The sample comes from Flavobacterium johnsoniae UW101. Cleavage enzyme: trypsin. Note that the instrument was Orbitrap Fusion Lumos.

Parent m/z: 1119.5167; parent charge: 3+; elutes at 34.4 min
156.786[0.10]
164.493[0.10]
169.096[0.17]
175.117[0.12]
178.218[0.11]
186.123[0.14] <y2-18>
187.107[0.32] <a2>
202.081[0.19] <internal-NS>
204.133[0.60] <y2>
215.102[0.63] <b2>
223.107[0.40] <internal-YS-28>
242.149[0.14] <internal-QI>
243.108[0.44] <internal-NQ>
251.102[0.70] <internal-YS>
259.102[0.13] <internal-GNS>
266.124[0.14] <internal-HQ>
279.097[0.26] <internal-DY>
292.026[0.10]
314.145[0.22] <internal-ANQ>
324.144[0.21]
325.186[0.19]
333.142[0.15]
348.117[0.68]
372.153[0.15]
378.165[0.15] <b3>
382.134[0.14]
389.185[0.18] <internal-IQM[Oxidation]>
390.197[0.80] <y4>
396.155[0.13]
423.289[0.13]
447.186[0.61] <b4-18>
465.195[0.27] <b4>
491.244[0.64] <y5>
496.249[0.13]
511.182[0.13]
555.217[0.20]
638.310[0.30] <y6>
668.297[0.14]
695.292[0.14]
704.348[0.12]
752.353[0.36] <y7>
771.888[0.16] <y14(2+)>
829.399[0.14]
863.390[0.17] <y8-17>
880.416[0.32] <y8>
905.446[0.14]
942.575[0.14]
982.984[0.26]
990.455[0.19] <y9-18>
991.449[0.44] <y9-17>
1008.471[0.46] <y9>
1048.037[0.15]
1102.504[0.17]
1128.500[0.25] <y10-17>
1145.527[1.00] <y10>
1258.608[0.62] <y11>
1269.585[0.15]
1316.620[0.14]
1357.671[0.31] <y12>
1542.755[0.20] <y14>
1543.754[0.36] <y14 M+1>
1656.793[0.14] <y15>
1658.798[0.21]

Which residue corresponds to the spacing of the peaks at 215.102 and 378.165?
Gap of 163.063 observed, consistent with residue mass 163.063 for tyrosine (Y).

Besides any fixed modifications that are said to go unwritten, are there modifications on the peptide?
Yes, it bears oxidation on M14.

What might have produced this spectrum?
VDYSYGNSANQIQM[Oxidation]LNGQVLHQQNFTGEGK (0.99)

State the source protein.
Peptidase S8 and S53, subtilisin, kexin, sedolisin (Fjoh_2389, A5FHB0), residues 142 to 171.